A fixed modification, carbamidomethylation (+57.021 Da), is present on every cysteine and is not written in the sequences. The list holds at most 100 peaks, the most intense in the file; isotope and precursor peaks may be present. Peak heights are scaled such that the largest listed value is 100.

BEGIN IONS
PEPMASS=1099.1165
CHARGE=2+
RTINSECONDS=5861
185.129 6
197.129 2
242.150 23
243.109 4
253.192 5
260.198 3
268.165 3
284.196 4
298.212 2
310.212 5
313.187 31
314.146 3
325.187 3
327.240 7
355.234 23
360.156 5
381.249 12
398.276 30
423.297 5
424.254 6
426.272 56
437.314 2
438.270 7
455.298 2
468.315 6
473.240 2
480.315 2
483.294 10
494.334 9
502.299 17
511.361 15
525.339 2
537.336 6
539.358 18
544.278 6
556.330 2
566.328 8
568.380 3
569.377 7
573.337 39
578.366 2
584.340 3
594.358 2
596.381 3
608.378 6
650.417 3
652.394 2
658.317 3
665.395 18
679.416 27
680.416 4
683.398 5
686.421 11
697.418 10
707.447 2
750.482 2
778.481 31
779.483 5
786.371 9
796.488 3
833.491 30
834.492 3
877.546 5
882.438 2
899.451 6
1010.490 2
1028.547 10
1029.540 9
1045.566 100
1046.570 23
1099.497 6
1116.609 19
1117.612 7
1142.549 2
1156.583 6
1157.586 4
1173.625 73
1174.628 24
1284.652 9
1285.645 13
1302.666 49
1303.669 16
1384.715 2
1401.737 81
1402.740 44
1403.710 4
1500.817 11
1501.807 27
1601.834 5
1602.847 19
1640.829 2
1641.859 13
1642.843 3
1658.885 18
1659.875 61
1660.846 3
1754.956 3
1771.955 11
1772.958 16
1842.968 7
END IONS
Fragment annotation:
y9+	1045.566
y13+	1401.737
y11+	1173.625
b5+	426.272
y12+	1302.666
y13+ iso1	1402.740
y5+	573.337
b9-H2O+	778.481
y7+	833.491
a5+	398.276
b8-H2O+	679.416
y11+ iso1	1174.628
b4+	355.234
y9+ iso1	1046.570
b3+	242.150
y10+	1116.609
b6+	539.358
y16+	1658.885
y4+	502.299
y12+ iso1	1303.669
y17+ iso1	1772.958
a6+	511.361
y16-NH3+	1641.859
y12-NH3+	1285.645
y6+	686.421
y17+	1771.955
y14+	1500.817
y9-NH3+	1028.547
b8+	697.418
y12-H2O+	1284.652
a4+	327.240
y18+	1842.968
y10+ iso1	1117.612
internal-LA	185.129
y11-NH3+	1156.583
internal-PDFIA	544.278
y15+	1601.834
b9-H2O+ iso1	779.483
internal-PDF	360.156
b10-H2O+	877.546
b8-H2O+ iso1	680.416
y11-NH3+ iso1	1157.586
internal-NQ	243.109
internal-GIL	284.196
y7+ iso1	834.492
a7+	568.380
y17-NH3+	1754.956
internal-PDFIAN	658.317
internal-ANQ	314.146
b7+	596.381
b9+	796.488
y2+	260.198
internal-ILA	298.212
b7-H2O+	578.366
internal-PDFI	473.240
y13-NH3+	1384.715
Suggested sequence: AGILALGTVVEGAPDFIANQIK
Match confidence: 0.99
Runners-up: none in contention
Modifications: none | Molecular formula: C100H165N25O30 | Calculated mass: 2196.2154 Da | Share of listed intensity explained: 74% | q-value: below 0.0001 | Protein: Importin N-terminal domain-containing protein (SMACR_03371, A0A8S8ZXC8) | Protein's organism: Sordaria macrospora | Measured neutral mass: 2196.218 Da

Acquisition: Source species: Sordaria macrospora. Proteogenomics study refining the genome annotation of the model fungus Sordaria macrospora by combining database searches, six-frame translation and de novo peptide sequencing. Wild-type mycelium was grown in different media (BMM, CM, SWG) and for different times (2 to 7 days) to cover developmental and physiological states, including detection of A-to-I RNA editing events. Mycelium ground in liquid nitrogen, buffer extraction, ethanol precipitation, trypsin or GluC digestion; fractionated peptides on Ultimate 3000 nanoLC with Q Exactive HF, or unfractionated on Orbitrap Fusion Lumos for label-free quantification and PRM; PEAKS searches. Sample details: strain: R19027 (wild type); genotype: wild type; genome: PRJNA391581; material: mycelium; time: 7 days; medium: BMM liquid medium; method: trypsin digestion, pH 8. The protease used was trypsin.